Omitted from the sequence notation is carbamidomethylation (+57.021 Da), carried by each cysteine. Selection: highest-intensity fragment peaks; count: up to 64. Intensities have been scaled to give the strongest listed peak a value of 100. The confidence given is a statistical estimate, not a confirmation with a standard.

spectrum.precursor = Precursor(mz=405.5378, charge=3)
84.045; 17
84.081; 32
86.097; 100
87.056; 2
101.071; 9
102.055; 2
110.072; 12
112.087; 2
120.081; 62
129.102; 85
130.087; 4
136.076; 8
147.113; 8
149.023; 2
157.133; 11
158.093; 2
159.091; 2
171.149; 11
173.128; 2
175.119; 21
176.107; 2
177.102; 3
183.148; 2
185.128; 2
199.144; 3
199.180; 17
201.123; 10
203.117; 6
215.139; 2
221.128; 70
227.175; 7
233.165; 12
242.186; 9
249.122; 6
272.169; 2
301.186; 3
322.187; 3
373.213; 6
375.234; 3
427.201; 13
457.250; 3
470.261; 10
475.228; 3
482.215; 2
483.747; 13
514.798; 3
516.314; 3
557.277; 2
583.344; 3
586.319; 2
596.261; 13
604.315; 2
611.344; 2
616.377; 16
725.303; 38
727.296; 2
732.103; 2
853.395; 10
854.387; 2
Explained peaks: 175.119 y1+ +R; 322.187 y2+ +F; 482.215 y3+ +C; 596.261 y4+ +N; 725.303 y5+ +E; 853.395 y6+ +K; 427.201 y6++; 483.747 y7++ +L; 557.277 y8++ +F; 249.122 b2+ +TF; 158.093 y1-NH3+; 475.228 y7-NH3++; 221.128 a2+; 242.186 internal-LK; 84.045 immonium E-H2O; 84.081 immonium K-NH3; 86.097 immonium L/I; 87.056 immonium N; 102.055 immonium E; 112.087 immonium R-NH3; 120.081 immonium F
Top hit: TFLKENCFR 99%
PTMs: only the fixed ones; Mass error: +0.2 ppm; Share of listed intensity explained: 60%; Backbone bonds with an ion: 8 of 8; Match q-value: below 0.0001; Protein match: 2'-5'-oligoadenylate synthase 2 (OAS2, P29728); Measured neutral mass: 1213.592 Da

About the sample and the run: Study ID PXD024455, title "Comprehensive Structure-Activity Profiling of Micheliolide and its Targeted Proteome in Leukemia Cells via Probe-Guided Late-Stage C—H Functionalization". Sample: Homo sapiens. Sample details: strain: M9-ENL1; material: cell lysate; extract: neutravidin pull-down with biotinylated micheliolide probe. Digestion was done with trypsin. Measured on Q Exactive Plus (HCD).